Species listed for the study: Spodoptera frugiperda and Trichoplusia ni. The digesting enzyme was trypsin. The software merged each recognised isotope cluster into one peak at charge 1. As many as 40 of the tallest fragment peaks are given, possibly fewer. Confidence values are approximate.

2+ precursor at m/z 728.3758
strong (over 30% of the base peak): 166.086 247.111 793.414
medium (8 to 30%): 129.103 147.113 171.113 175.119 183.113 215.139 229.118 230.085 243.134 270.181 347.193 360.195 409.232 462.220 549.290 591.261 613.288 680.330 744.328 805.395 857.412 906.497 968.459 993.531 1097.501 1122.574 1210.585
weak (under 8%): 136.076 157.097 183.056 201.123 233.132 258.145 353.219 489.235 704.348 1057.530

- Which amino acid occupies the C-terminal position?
  Arginine, i.e. R.

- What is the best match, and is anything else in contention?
  1. LGVESIIMGM(ox)PHR, 98%

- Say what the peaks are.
  175.119 -> y1 | 409.232 -> y3 | 613.288 -> y5 | 744.328 -> y6 | 857.412 -> y7 | 1057.530 -> y9 | 171.113 -> b2 | 270.181 -> b3 | 549.290 -> y5-CH4SO | 680.330 -> y6-CH4SO | 793.414 -> y7-CH4SO | 906.497 -> y8-CH4SO | 993.531 -> y9-CH4SO | 1122.574 -> y10-CH4SO

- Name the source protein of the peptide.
  2-oxoglutarate dehydrogenase, mitochondrial (LOC118281649, A0A9R0F0T0, Spodoptera frugiperda), residues 314 to 326 (other genes whose proteins hold it: 3).

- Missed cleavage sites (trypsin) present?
  Count: 0.

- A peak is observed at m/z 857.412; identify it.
  You are looking at y7 at m/z 857.412, which corresponds to the last 7 residues (IMGMPHR), charge 1+.

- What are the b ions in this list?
  b2 and b3.